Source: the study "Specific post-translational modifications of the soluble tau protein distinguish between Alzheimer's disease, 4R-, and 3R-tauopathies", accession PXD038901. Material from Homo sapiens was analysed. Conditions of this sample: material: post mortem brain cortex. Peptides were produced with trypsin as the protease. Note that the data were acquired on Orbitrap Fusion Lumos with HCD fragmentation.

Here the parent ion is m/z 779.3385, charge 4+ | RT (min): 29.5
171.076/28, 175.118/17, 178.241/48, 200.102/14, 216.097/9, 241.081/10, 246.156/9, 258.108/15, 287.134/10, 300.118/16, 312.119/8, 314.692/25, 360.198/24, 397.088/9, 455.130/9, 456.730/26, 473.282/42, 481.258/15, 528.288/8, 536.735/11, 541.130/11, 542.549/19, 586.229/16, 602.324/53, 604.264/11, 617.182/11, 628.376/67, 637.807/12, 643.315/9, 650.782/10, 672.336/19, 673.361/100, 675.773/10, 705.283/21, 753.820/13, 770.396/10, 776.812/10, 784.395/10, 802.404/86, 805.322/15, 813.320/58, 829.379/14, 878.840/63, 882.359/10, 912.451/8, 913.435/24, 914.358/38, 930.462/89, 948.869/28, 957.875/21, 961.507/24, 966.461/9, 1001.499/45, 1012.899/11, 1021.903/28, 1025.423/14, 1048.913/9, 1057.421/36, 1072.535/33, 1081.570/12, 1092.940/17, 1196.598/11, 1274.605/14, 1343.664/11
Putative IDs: {"RKQDDADQDM[Oxidation]MMAGM[Oxidation]ASQAAQEAEINAR": "low, 40%", "RKQDDADQDMM[Oxidation]MAGM[Oxidation]ASQAAQEAEINAR": "low, 40%", "RKQDDADQDM[Oxidation]MM[Oxidation]AGMASQAAQEAEINAR": "very low, 5%", "RKQDDADQDMM[Oxidation]M[Oxidation]AGMASQAAQEAEINAR": "very low, 5%"}
Organism: Homo sapiens
Measured neutral mass: 3113.325 Da
Identified fragments (top candidate): [(175.118, "y1"), (246.156, "y2"), (360.198, "y3"), (473.282, "y4"), (602.324, "y5"), (673.361, "y6"), (802.404, "y7"), (930.462, "y8"), (1001.499, "y9"), (1072.535, "y10"), (528.288, "b4"), (643.315, "b5"), (829.379, "b7"), (536.735, "b9++"), (675.773, "b11++"), (776.812, "b13++"), (805.322, "b14++"), (878.840, "b15++"), (586.229, "b15+++"), (914.358, "b16++"), (957.875, "b17++"), (1021.903, "b18++"), (1057.421, "b19++"), (705.283, "b19+++"), (1092.940, "b20++"), (784.395, "y7-H2O"), (912.451, "y8-H2O"), (913.435, "y8-NH3"), (456.730, "y8-H2O++"), (948.869, "b17-H2O++"), (1012.899, "b18-H2O++"), (1048.913, "b19-NH3++"), (200.102, "QA internal"), (216.097, "SQ internal"), (258.108, "QE internal"), (287.134, "ASQ internal")]